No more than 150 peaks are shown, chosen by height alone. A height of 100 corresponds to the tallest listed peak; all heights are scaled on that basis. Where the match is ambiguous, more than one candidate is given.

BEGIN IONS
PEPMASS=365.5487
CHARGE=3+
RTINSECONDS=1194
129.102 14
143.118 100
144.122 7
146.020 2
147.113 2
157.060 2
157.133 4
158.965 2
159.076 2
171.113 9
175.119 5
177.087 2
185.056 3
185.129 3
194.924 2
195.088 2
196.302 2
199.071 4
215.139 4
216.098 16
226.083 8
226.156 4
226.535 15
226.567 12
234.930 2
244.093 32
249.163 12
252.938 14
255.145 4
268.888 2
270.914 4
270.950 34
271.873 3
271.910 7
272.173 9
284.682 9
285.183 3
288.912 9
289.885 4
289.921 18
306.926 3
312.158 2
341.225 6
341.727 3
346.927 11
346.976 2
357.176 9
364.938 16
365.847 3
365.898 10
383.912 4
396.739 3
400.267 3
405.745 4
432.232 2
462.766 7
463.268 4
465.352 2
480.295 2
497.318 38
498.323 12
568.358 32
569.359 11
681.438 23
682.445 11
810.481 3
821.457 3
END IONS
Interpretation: GINEIAPKPR, probability 99%
Modified residues: none
Elemental formula: C48H83N15O14
Monoisotopic mass: 1093.6244 Da
Bond coverage: 8 of 9
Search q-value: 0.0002
Order taken from the database: G1-I2
Annotated peaks: 175.119 y1+ | 272.173 y2+ | 400.267 y3+ | 497.318 y4+ | 249.163 y4++ | 568.358 y5+ | 284.682 y5++ | 681.438 y6+ | 341.225 y6++ | 810.481 y7+ | 405.745 y7++ | 462.766 y8++ | 171.113 b2+ | 255.145 y2-NH3+ | 480.295 y4-NH3+ | 396.739 y7-H2O++ | 143.118 a2+ | 157.133 int. IA-CO | 185.129 int. IA | 216.098 int. NE-CO | 226.083 int. NE-H2O | 226.156 int. PK | 244.093 int. NE | 357.176 int. INE | 144.122 a2+ isotope | 285.183 y5++ isotope | 341.727 y6++ isotope | 463.268 y8++ isotope | 498.323 y4+ isotope | 569.359 y5+ isotope | 682.445 y6+ isotope

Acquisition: The biological material was derived from Fomitopsis pinicola. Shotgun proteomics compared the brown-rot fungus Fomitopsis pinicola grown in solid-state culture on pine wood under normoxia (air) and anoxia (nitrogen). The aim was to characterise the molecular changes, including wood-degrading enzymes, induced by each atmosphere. Digestion protease: trypsin. MS used: Orbitrap Exploris 480.